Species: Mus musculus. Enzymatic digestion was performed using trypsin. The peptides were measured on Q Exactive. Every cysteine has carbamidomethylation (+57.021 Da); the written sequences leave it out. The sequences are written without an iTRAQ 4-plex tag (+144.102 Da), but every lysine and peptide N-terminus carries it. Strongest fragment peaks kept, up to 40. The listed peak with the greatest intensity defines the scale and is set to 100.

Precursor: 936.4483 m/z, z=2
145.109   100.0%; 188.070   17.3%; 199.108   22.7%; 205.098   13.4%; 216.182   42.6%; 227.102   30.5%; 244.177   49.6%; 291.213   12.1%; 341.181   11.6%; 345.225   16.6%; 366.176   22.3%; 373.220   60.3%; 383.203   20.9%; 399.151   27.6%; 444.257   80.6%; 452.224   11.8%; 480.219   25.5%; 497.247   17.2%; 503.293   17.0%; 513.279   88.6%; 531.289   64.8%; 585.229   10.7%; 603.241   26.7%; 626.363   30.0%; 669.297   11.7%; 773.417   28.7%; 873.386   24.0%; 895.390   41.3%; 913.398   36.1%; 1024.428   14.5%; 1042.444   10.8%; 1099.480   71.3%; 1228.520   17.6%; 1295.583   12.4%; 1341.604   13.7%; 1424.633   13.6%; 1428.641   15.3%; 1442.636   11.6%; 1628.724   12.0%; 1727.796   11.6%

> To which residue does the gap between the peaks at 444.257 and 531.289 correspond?
A difference of 87.032 is observed; it matches serine (S), residue mass 87.032.

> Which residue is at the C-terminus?
W, tryptophan.

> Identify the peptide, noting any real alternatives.
VEASIEPERNPEGDW - very high

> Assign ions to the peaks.
tag ion at 145.109, internal EP-CO at 199.108, y1 at 205.098, a1 at 216.182, internal EP at 227.102, b1 at 244.177, a2 at 345.225, b2 at 373.220, internal PER at 383.203, internal PEGD at 399.151, b3 at 444.257, internal PERN at 497.247, a4 at 503.293, b4-H2O at 513.279, b4 at 531.289, y5-H2O at 585.229, y5 at 603.241, b5-H2O at 626.363, b6 at 773.417, y7 at 873.386, y9 at 1099.480, y10 at 1228.520, y11 at 1341.604, y12 at 1428.641, y14 at 1628.724

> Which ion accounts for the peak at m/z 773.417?
The signal at m/z 773.417 corresponds to b6, namely the first 6 residues (VEASIE), charge 1+.

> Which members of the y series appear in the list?
y1, y5, y7, y9, y10, y11, y12 and y14.

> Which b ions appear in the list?
b1, b2, b3, b4 and b6.